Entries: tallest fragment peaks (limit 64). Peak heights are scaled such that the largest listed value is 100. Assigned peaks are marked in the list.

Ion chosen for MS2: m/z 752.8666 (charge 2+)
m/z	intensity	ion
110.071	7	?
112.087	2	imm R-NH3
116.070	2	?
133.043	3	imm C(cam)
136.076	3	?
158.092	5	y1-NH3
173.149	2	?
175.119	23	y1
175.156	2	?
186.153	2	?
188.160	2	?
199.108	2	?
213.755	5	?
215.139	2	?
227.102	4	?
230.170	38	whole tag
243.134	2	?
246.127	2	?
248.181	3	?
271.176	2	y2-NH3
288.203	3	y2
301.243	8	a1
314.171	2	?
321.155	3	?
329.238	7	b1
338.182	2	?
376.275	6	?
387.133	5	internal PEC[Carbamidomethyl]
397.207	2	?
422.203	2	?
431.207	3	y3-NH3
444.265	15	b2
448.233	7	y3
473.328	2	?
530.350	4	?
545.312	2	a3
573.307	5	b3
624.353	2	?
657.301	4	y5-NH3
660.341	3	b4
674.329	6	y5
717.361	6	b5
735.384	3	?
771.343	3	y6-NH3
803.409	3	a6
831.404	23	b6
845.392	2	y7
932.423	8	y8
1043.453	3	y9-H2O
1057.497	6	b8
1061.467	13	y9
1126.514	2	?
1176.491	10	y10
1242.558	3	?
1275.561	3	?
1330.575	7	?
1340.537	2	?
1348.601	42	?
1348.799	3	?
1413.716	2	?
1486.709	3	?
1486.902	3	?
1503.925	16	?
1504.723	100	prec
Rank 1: [TMT6plex]-VDESGNPEC[Carbamidomethyl]LR
Match probability: 99%
Modified residues: a TMT 6/10/11-plex tag on the N-terminus and carbamidomethylation on C9
Molecular formula: C58[13C]4H102N17[15N]O23S
Calculated monoisotopic mass: 1503.7190 Da
Error: -0.3 ppm
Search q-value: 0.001
Protein: Ribosomal protein S6 kinase alpha-1 (RPS6KA1, Q15418)
Protein's organism: Homo sapiens
Measured neutral mass: 1503.719 Da
Order not fixed by the main ion series: P7-E8

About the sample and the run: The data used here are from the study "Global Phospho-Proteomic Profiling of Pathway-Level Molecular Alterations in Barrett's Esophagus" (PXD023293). The sample under study is from Homo sapiens. Digested with trypsin. Instrument of acquisition: Q Exactive HF-X. Fragments with a clear isotope pattern were recalculated as singly charged ions.